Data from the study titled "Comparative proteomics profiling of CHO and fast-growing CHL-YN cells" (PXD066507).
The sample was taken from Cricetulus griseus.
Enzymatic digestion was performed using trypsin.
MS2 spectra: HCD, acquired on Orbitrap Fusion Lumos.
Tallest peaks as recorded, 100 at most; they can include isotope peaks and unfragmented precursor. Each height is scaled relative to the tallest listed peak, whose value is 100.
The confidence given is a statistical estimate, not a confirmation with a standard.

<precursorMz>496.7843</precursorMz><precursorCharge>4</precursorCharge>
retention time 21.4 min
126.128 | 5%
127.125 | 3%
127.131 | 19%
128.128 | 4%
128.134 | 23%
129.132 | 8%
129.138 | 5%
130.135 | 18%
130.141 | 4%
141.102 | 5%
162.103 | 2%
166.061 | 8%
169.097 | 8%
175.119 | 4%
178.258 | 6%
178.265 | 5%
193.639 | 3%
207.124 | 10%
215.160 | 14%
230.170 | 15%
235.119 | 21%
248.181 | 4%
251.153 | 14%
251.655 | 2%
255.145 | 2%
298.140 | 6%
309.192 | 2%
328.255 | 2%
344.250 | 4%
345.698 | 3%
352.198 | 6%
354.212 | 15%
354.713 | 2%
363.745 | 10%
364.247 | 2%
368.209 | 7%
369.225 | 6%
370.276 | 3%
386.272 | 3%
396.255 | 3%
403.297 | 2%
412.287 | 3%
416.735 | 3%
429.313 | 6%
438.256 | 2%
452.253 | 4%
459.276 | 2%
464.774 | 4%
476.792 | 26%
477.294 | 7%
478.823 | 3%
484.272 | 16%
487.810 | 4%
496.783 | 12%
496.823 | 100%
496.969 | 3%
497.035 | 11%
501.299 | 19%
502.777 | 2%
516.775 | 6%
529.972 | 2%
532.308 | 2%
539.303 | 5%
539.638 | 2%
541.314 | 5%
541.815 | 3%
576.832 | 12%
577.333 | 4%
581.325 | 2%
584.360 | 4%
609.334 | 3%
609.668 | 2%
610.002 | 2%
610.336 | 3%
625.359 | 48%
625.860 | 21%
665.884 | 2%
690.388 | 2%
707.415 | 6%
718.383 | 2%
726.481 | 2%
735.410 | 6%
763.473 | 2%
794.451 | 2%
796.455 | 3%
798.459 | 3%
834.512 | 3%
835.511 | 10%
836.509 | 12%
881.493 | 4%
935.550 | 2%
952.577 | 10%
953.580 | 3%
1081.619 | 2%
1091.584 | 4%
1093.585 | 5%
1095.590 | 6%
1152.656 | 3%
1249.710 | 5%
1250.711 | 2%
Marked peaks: 126.128 [tag reporter] | 127.125 [tag reporter] | 127.131 [tag reporter] | 128.128 [tag reporter] | 128.134 [tag reporter] | 129.132 [tag reporter] | 129.138 [tag reporter] | 130.135 [tag reporter] | 130.141 [tag reporter] | 141.102 [int PA-CO] | 169.097 [int PA] | 175.119 [y1] | 193.639 [b1++] | 207.124 [int PH-CO] | 230.170 [whole tag] | 235.119 [int PH] | 251.153 [b2++] | 251.655 [b2++ iso1] | 255.145 [y2-NH3] | 298.140 [int PAE] | 352.198 [y3-NH3] | 363.745 [y4++] | 364.247 [y4++ iso1] | 368.209 [b4++] | 369.225 [y3] | 386.272 [b1] | 416.735 [b5++] | 452.253 [b6++] | 476.792 [y6++] | 477.294 [y6++ iso1] | 484.272 [b2-NH3] | 496.783 [prec++++] | 497.035 [prec++++ iso1] | 501.299 [b2] | 516.775 [b7++] | 532.308 [y7-H2O++] | 539.303 [b10+++] | 539.638 [b10+++ iso1] | 541.314 [y7++] | 541.815 [y7++ iso1] | 576.832 [y8++] | 577.333 [y8++ iso1] | 581.325 [b3-NH3] | 584.360 [int PEK[+229.1629]] | 625.359 [y9++] | 625.860 [y9++ iso1] | 707.415 [a4] | 718.383 [b4-NH3] | 726.481 [y4] | 735.410 [b4] | 881.493 [int PAEPEK[+229.1629]] | 935.550 [y6-NH3] | 952.577 [y6] | 953.580 [y6 iso1] | 1081.619 [y7] | 1152.656 [y8] | 1249.710 [y9] | 1250.711 [y9 iso1]
Shortlist:
1. [+229.1629]-RDPHPAEPEK[+229.1629]PPR | confident, 99%
Modified residues: a TMT 6/10/11-plex tag on the N-terminus and a TMT 6/10/11-plex tag on K10
Formula: C82[13C]8H144N24[15N]2O24
Theoretical neutral mass: 1983.1056 Da
Error: +1.3 ppm
Explained intensity: 64%
Backbone bonds with an ion: 9 of 12
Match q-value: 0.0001
Observed mass: 1983.108 Da